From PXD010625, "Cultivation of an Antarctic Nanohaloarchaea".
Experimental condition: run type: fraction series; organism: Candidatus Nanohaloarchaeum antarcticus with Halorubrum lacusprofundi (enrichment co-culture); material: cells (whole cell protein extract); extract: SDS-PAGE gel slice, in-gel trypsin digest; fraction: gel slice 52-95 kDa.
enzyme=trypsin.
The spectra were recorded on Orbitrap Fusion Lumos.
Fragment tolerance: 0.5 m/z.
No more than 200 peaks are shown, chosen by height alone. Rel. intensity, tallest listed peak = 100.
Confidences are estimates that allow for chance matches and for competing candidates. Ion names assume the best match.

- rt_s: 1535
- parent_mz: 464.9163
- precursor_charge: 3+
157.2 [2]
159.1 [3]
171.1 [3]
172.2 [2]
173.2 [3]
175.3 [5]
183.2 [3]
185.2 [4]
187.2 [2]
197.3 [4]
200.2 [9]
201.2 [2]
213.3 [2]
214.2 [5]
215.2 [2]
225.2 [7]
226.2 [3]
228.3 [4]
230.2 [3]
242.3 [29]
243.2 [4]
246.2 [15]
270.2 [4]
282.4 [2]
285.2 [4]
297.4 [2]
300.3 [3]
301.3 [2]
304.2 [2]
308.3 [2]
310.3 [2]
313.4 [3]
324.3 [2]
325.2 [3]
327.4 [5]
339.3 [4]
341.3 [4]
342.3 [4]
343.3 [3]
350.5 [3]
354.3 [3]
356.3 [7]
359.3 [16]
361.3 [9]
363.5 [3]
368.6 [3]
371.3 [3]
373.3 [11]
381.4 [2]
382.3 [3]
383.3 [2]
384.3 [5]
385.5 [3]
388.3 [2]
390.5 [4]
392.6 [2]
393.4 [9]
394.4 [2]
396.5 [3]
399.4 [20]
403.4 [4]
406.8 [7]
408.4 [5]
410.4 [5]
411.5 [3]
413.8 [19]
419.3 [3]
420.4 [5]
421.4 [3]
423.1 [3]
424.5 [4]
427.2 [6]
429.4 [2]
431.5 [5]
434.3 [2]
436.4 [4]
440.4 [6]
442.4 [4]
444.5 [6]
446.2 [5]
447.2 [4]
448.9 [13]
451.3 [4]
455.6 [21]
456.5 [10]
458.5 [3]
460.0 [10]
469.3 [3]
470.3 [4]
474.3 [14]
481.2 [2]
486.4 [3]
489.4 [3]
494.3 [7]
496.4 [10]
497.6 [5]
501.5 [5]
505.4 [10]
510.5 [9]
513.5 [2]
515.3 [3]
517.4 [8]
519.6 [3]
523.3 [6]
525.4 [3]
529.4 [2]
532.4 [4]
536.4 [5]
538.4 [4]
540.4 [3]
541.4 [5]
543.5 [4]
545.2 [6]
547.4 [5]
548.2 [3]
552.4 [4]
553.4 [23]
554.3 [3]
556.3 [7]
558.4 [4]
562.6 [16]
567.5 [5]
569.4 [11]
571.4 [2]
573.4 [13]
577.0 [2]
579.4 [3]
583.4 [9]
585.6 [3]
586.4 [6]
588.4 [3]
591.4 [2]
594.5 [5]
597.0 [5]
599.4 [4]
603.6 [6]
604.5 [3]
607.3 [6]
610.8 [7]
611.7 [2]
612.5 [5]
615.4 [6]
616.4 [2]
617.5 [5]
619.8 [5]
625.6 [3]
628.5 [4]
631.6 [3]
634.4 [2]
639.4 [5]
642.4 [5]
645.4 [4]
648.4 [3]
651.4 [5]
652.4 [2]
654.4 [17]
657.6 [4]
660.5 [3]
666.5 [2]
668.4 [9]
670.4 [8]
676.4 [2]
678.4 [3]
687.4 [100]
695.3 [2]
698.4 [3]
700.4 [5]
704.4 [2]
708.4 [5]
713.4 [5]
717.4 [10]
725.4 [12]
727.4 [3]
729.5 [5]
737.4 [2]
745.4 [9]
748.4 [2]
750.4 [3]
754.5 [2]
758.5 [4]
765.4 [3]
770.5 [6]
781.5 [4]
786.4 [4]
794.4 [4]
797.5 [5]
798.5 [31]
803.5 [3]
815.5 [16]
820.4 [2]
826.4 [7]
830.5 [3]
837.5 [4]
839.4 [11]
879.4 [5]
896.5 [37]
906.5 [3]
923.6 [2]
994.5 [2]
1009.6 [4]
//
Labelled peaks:
y3 359.3
y5 553.4
y6 654.4
y7 725.4
y8 839.4
y9 896.5
y9^2+ 448.9
y10^2+ 505.4
y11^2+ 562.6
b1 171.1
b2 270.2
b6 668.4
b7-18^2+ 361.3
a2 242.3
y10-18^2+ or y4 496.4
ID: (cam)-LVNLGNATGHPSR
How sure: moderate